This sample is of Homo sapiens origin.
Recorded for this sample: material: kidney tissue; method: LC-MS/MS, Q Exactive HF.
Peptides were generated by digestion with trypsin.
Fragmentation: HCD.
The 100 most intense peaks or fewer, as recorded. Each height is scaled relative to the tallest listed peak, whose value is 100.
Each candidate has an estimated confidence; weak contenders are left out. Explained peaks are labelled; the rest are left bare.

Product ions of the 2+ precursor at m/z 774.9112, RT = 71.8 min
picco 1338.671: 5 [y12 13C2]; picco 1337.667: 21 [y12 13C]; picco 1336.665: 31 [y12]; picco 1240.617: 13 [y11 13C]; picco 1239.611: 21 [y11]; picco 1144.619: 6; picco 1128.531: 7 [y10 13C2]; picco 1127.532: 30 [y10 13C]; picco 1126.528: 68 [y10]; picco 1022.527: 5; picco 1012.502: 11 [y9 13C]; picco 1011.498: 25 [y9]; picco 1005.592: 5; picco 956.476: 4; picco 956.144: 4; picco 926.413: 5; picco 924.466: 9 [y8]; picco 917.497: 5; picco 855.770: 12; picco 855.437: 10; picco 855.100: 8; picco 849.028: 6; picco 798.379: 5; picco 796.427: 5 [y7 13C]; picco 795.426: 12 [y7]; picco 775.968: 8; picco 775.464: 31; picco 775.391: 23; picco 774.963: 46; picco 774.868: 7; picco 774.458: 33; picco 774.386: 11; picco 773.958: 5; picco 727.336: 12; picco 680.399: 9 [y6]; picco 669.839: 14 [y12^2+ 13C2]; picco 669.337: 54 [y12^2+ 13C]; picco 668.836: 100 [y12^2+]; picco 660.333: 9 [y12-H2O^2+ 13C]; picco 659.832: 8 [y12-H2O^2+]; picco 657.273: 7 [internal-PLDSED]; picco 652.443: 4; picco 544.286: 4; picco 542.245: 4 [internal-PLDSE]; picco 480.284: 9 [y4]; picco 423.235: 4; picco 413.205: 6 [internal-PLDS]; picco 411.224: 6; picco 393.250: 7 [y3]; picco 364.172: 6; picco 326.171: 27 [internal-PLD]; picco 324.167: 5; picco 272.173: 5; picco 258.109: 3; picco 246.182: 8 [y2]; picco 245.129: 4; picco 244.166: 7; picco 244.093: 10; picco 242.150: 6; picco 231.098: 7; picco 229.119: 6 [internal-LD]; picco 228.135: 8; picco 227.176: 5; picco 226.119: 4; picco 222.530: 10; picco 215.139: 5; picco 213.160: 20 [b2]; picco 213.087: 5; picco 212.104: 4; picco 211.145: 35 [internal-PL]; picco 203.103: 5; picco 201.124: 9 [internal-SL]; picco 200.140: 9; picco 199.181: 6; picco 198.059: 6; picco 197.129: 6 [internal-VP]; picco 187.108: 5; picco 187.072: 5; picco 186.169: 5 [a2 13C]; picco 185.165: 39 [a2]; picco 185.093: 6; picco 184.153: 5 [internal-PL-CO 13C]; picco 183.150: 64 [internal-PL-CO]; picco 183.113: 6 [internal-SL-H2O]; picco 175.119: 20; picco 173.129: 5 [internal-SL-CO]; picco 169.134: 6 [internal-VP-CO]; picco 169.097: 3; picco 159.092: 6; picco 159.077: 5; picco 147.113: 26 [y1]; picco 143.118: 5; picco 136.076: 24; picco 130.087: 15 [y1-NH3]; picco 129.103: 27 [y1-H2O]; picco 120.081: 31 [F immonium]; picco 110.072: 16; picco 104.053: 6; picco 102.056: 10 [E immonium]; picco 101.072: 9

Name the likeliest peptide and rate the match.
IVPLDSEDSLSFVK (near certain, 99%)

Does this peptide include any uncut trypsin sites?
No site was missed.

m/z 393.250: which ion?
The ion y3 accounts for m/z 393.250: the last 3 residues (FVK), charge 1+.

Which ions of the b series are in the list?
b2.